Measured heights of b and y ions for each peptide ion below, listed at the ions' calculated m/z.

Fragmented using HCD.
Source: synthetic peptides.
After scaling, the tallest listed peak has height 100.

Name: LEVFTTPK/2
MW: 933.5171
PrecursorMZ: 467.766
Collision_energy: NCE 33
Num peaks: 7
147.113 27 y1
243.134 88 b2
244.166 2 y2
342.202 4 b3
593.329 50 y5
692.398 100 y6
821.440 45 y7

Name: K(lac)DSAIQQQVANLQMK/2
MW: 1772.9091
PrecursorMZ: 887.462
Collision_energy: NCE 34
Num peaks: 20
147.113 27 y1
278.153 36 y2
316.150 91 b2
403.182 100 b3
406.212 30 y3
474.219 70 b4
519.296 41 y4
587.304 24 b5
633.339 58 y5
704.376 70 y6
715.362 8 b6
803.444 47 y7
931.503 36 y8
971.479 9 b8
1059.562 42 y9
1141.585 8 b10
1187.620 64 y10
1300.704 40 y11
1371.741 14 y12
1458.773 19 y13

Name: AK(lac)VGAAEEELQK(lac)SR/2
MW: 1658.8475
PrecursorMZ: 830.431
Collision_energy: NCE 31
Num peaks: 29
175.119 12 y1
262.151 11 y2
272.160 100 b2
371.229 18 b3
428.250 6 b4
462.267 14 y3
481.251 1 y7++
499.287 9 b5
545.772 1 y8++
570.325 4 b6
581.291 1 y9++
590.326 12 y4
616.810 1 y10++
645.320 2 y11++
694.854 2 y12++
699.367 1 b7
703.410 11 y5
743.375 1 b13++
794.912 1 y13++
832.452 15 y6
957.452 2 b9
961.495 15 y7
1070.536 1 b10
1090.537 24 y8
1161.575 26 y9
1232.612 12 y10
1289.633 62 y11
1388.702 40 y12
1398.711 1 b12

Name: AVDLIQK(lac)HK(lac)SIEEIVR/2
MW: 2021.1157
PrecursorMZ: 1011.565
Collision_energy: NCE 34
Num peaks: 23
171.113 40 b2
175.119 34 y1
274.187 12 y2
286.140 100 b3
387.271 14 y3
399.224 49 b4
512.308 14 b5
516.314 14 y4
591.828 4 y9++
640.366 5 b6
645.357 10 y5
691.886 5 y10++
758.441 9 y6
812.457 3 y12++
840.483 9 b7
845.473 44 y7
977.541 7 b8
1045.589 36 y8
1182.648 52 y9
1264.690 7 b10
1382.764 20 y10
1506.816 10 b12
1510.822 19 y11

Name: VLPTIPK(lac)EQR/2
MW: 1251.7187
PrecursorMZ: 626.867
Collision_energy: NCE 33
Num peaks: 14
175.119 6 y1
213.160 6 b2
303.178 5 y2
310.213 1 b3
365.198 13 y5++
411.260 2 b4
421.740 5 y6++
432.220 2 y3
520.790 20 y8++
632.336 2 y4
729.389 100 y5
842.473 18 y6
943.521 16 y7
1040.573 44 y8

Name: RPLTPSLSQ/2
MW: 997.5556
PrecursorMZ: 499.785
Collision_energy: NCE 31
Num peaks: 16
147.076 86 y1
234.108 100 y2
234.650 1 b4++
283.176 3 b5++
326.692 1 b6++
347.193 5 y3
367.245 7 b3
426.751 10 b8++
434.225 2 y4
468.293 27 b4
531.277 8 y5
632.325 2 y6
652.378 26 b6
765.462 59 b7
842.462 3 y8
852.494 51 b8

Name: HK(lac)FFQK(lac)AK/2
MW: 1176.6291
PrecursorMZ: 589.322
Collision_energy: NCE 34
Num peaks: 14
147.113 45 y1
218.150 24 y2
338.182 100 b2
418.266 36 y3
480.751 10 b6++
485.251 18 b3
520.792 4 y7++
632.319 14 b4
693.393 27 y5
760.378 32 b5
840.461 100 y6
960.494 21 b6
1031.531 12 b7
1040.578 60 y7

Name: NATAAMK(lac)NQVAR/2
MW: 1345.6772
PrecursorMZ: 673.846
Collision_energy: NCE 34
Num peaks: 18
175.119 31 y1
186.087 36 b2
246.156 18 y2
287.135 11 b3
345.224 10 y3
358.172 5 b4
394.225 2 y6++
429.209 8 b5
459.745 7 y7++
473.283 8 y4
495.263 3 y8++
587.326 45 y5
787.442 56 y6
918.483 85 y7
989.520 100 y8
1002.467 3 b9
1060.557 78 y9
1161.604 49 y10

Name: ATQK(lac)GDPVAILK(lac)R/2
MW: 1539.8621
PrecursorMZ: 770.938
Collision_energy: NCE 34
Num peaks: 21
173.092 2 b2
175.119 13 y1
301.151 3 b3
375.235 5 y2
434.784 3 y7++
488.319 17 y3
501.267 6 b4
558.288 1 b5
601.403 8 y4
620.867 1 y10++
672.440 18 y5
673.315 1 b6
684.896 1 y11++
771.509 1 y6
868.561 100 y7
869.436 1 b8
940.473 1 b9
983.588 12 y8
1040.610 50 y9
1240.726 23 y10
1368.785 2 y11